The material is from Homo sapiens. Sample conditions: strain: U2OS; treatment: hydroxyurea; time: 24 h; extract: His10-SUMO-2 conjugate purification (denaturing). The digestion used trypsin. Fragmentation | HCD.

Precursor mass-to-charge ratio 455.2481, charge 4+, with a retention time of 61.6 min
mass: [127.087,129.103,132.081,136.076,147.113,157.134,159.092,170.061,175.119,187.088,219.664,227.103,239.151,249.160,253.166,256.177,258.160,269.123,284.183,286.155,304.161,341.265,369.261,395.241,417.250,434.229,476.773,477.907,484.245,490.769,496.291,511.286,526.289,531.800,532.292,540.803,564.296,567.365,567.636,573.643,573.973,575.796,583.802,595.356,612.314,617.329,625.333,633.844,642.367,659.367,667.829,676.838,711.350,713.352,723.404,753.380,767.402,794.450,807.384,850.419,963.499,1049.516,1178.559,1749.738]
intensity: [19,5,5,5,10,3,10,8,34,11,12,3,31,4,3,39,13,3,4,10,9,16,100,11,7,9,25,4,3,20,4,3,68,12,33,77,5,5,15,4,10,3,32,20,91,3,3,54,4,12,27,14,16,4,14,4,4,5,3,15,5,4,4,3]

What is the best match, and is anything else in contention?
#1 VRLPEGDALRYMIER: very strong

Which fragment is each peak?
[(136.076, "Imm-Y"), (175.119, "y1"), (227.103, "internal PE"), (239.151, "b2-NH3"), (256.177, "b2"), (304.161, "y2"), (341.265, "a3"), (369.261, "b3"), (417.250, "y3"), (434.229, "y6++"), (490.769, "y7++"), (496.291, "internal RLPE"), (526.289, "y8++"), (564.296, "internal LRYM"), (567.365, "a5"), (573.643, "y14+++"), (583.802, "y9++"), (595.356, "b5"), (612.314, "y10++"), (667.829, "y11-H2O++"), (676.838, "y11++"), (711.350, "y5"), (767.402, "b7"), (850.419, "y6-NH3"), (963.499, "y7-NH3")]

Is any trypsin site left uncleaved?
After R2 and R10; 2 in total.

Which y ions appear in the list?
y1, y2, y3, y5, y6, y7, y8, y9, y10, y11 and y14.

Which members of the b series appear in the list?
b2, b3, b5 and b7.

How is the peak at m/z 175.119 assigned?
The ion y1 gives the peak at m/z 175.119; it corresponds to the last residue (R), charge 1+.